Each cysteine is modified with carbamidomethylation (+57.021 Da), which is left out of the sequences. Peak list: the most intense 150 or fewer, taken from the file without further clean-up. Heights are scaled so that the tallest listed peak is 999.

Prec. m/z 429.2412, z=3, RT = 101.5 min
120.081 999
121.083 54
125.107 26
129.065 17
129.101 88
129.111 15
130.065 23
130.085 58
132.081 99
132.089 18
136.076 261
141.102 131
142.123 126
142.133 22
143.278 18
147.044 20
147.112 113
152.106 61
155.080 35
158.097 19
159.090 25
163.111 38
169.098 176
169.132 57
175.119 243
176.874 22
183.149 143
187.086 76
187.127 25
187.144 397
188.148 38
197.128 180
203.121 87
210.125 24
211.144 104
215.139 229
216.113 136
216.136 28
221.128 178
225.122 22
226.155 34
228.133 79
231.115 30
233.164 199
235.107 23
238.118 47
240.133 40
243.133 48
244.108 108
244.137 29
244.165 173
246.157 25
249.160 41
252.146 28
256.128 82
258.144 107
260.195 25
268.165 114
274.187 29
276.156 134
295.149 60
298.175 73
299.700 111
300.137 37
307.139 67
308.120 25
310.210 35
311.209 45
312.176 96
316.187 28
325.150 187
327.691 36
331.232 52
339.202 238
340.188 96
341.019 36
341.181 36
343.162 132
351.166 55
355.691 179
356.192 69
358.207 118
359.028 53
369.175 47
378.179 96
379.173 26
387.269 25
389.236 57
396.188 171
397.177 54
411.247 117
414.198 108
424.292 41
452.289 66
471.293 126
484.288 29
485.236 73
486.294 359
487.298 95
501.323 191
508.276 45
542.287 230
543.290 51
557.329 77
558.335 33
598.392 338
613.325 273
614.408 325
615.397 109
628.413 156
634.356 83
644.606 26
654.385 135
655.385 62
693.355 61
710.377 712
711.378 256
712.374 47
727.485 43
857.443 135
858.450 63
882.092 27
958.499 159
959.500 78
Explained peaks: y1 +R = 175.119, y2 +H = 312.176, y3 +V = 411.247, y4 +M = 542.287, y5 +A = 613.325, y6 +P = 710.377, y6++ = 355.691, y7 +F = 857.443, y8 +T = 958.499, b2 +LT = 215.139, y2-NH3 = 295.149, y6-NH3 = 693.355, b2-H2O = 197.128, b3-H2O = 310.210, a2 = 187.144, int TIT-H2O = 298.175, int PAM = 300.137, int TIT = 316.187, immonium F = 120.081, immonium F iso1 = 121.083, a2 iso1 = 188.148, y6++ iso1 = 356.192, y4 iso1 = 543.290, y6 iso1 = 711.378, y7 iso1 = 858.450, y8 iso1 = 959.500
Best hit: LTITFPAMVHR (0.99)
Modified residues: none; Calculated mass: 1284.7013 Da; Explained intensity: 38%; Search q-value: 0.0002; Organism: Homo sapiens

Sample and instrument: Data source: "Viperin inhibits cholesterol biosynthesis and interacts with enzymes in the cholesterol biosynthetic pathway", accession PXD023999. Sample organism: Homo sapiens. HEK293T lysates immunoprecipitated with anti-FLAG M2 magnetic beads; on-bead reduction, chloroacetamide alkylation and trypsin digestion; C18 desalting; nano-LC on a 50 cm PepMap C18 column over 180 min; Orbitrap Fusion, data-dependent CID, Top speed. Experimental condition: strain: HEK293T; material: cells; genotype: 3x-FLAG empty vector; treatment: anti-FLAG pull-down; extract: anti-FLAG immunoprecipitation. The digesting enzyme was trypsin. The fragmentation method was HCD, and the measurements were made on Orbitrap Fusion.